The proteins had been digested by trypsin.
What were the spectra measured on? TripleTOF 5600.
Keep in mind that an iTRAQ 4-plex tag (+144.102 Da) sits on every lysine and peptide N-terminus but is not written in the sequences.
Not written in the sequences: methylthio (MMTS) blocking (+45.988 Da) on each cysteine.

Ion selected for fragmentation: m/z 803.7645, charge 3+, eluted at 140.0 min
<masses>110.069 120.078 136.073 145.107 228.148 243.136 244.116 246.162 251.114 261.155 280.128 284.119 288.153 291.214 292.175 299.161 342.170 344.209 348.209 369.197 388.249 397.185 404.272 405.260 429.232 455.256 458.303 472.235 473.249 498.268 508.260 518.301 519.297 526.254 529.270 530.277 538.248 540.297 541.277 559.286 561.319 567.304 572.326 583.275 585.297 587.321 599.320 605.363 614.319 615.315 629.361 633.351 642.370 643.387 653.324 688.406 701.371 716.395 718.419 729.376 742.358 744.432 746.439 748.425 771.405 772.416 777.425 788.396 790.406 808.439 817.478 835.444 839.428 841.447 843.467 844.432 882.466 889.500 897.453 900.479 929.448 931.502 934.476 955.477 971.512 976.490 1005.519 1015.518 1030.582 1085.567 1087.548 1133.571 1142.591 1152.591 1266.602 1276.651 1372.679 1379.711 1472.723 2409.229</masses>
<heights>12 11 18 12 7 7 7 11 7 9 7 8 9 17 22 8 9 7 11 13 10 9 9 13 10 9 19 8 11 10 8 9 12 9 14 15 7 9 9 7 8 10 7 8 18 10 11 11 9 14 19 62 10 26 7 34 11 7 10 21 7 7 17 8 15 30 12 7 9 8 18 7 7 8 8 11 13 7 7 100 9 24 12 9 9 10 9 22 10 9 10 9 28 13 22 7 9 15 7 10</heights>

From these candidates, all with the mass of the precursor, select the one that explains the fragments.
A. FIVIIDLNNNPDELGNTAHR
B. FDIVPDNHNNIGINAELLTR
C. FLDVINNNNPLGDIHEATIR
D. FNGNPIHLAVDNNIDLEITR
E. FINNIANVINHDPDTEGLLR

Answer: E
The number of matched b and y ions is 3 for A, 1 for B, 3 for C, 3 for D and 16 for E.

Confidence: 0.99
Interpreted peaks: y4 at 458.30, y6 at 688.41, y8 at 900.48, y9 at 1015.52, y9^2+ at 508.26, y11 at 1266.60, y12 at 1379.71, b1 at 292.18, b2 at 405.26, b3 at 519.30, b4 at 633.35, b5 at 746.44, b6 at 817.48, b7 at 931.50, b8 at 1030.58, b16^2+ at 976.49, y8-18 at 882.47, y14-17^2+ at 788.40, Imm-H at 110.07, Imm-F at 120.08